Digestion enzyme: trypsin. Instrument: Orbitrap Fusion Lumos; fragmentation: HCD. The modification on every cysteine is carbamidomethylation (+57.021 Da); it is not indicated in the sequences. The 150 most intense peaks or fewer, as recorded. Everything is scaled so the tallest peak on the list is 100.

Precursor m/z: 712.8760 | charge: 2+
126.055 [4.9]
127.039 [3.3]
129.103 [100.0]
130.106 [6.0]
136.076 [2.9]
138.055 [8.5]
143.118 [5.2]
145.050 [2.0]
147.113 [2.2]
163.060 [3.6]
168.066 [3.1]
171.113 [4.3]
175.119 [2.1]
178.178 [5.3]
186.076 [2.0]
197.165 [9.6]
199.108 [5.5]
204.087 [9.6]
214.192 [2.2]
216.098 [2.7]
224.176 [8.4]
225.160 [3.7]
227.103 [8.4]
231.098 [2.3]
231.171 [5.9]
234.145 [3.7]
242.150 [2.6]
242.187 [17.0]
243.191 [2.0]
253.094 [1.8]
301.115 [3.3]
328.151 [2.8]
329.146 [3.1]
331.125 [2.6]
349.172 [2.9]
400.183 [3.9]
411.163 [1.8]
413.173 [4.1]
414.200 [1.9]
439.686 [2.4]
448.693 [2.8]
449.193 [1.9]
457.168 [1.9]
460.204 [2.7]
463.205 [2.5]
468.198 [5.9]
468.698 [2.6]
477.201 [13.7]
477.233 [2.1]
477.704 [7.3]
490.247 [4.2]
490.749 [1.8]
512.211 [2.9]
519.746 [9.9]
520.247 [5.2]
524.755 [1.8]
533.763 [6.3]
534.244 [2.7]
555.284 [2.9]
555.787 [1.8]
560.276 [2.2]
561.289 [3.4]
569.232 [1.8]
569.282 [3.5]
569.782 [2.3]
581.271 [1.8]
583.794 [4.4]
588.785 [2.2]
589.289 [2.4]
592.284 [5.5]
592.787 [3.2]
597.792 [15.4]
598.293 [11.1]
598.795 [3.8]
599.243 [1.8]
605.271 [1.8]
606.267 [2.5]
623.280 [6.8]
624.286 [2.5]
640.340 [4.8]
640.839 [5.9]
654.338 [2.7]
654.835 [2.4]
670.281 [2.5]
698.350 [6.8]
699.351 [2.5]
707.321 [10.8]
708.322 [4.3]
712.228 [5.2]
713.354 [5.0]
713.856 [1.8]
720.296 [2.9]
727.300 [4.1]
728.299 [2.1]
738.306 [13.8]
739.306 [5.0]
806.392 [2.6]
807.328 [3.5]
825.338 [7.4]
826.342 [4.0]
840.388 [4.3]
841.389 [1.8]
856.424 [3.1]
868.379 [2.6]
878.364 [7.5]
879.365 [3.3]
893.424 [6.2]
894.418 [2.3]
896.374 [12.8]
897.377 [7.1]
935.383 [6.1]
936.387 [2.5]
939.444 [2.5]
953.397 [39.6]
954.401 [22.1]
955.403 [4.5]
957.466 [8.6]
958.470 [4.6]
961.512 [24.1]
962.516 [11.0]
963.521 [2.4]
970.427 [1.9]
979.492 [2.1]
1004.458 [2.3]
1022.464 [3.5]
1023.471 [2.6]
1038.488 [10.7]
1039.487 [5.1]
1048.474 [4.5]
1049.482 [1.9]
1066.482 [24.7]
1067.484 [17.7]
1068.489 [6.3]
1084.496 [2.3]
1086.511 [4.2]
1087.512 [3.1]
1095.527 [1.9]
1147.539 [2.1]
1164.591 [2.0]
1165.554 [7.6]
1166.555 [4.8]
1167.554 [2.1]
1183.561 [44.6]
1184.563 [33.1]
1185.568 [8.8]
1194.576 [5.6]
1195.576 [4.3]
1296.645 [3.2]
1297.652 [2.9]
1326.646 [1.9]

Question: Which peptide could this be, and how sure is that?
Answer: KLPETGTHDSAGLV (0.99)

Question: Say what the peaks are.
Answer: 214.192 -> a2, 216.098 -> int. SAG, 224.176 -> b2-H2O, 225.160 -> b2-NH3, 231.171 -> y2, 242.150 -> int. AGL, 242.187 -> b2, 243.191 -> b2 13C, 328.151 -> int. PET, 331.125 -> int. DSAG, 411.163 -> int. GTHD, 490.247 -> b9++, 490.749 -> b9++ 13C, 524.755 -> b10-H2O++, 533.763 -> b10++, 560.276 -> b11-H2O++, 561.289 -> y6, 569.282 -> b11++, 569.782 -> b11++ 13C, 588.785 -> b12-H2O++, 589.289 -> b12-H2O++ 13C, 592.284 -> y12++, 592.787 -> y12++ 13C, 597.792 -> b12++, 598.293 -> b12++ 13C, 598.795 -> b12++ 13C2, 623.280 -> int. PETGTH, 624.286 -> int. PETGTH 13C, 654.338 -> b13++, 654.835 -> b13++ 13C, 698.350 -> y7, 699.351 -> y7 13C, 856.424 -> y9, 957.466 -> y10, 958.470 -> y10 13C, 979.492 -> b9, 1086.511 -> y11, 1087.512 -> y11 13C, 1165.554 -> y12-H2O, 1166.555 -> y12-H2O 13C, 1167.554 -> y12-H2O 13C2, 1183.561 -> y12, 1184.563 -> y12 13C, 1185.568 -> y12 13C2, 1194.576 -> b12, 1195.576 -> b12 13C, 1296.645 -> y13, 1297.652 -> y13 13C

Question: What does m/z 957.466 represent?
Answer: mz=957.466; ion=y10; description=the last 10 residues (TGTHDSAGLV), charge 1+

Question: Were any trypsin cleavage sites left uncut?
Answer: The missed-cleavage count is 1, with no cut after K1.

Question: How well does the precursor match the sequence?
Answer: With a calculated m/z of 712.8726, the error comes to +4.7 ppm.